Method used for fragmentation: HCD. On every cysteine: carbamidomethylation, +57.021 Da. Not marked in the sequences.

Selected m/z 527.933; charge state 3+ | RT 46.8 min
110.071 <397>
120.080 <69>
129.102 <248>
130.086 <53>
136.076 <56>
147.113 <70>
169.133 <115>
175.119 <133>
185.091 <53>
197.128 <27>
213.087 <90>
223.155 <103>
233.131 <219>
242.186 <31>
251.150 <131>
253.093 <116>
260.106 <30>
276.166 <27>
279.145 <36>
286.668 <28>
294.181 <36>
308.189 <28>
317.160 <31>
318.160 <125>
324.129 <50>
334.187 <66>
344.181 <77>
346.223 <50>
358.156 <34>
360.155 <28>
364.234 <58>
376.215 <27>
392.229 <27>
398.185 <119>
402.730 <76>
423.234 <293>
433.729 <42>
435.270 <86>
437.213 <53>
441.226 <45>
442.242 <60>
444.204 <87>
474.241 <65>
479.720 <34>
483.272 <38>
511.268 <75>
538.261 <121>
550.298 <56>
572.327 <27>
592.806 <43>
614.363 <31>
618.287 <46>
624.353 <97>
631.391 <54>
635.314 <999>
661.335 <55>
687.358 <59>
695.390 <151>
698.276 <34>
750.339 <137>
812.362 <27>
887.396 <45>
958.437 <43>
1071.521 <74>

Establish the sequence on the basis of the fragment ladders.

The neutral mass is 1580.777 Da for the 3+ precursor at m/z 527.933.

y-ion ladder, read starting at the C-terminus, from H2O plus a proton (19.018):
y1 175.119: +156.101 = R
y2 276.166: +101.047 = T
y3 423.234: +147.068 = F
y4 538.261: +115.027 = D
y5 635.314: +97.053 = P
y6 750.339: +115.025 = D
y7 887.396: +137.057 = H
y8 958.437: +71.041 = A
y9 1071.521: +113.084 = L/I
From the final y ion to the whole peptide (MH+): 510.26 = an unassigned stretch

In the b series, reading runs from the N-terminus and begins at a proton (1.007):
b? 398.185: +397.178 = an unassigned stretch
b? 511.268: +113.083 = L/I
b? 624.353: +113.085 = L/I
b? 695.390: +71.037 = A

These steps get as far as <gap 397.178>LLAHDPDFTR, leaving the gaps open. Mass does not tell L from I, so L stands for either.

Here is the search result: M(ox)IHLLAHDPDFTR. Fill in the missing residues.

397.178 = M(ox)IH (calculated 397.178)
Peptide mass: 1580.777 Da (calculated).

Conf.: confident
What each peak is: 635.31: y5, 110.07: immonium H, 423.23: y3, 233.13: a2, 695.39: b6, 750.34: y6, 175.12: y1, 251.15: int. IH, 318.16: y5++, 538.26: y4, 398.19: b3, 253.09: int. HD, 223.16: int. IH-CO, 624.35: b5, 213.09: int. DP, 444.20: y7++, 435.27: int. HLLA, 511.27: b4, 1071.52: y9, 120.08: immonium F, 334.19: b3-CH4SO, 474.24: b8++, 364.23: int. IHL, 661.34: y11++, 631.39: b6-CH4SO, 185.09: int. DP-CO, 437.21: int. LAHD, 324.13: int. AHD, 618.29: y5-NH3, 887.40: y7, 441.23: y11+++, 958.44: y8, 592.81: y10++, 483.27: a4, 479.72: y8++, 360.16: int. PDF, 197.13: b2-CH4SO, 276.17: y2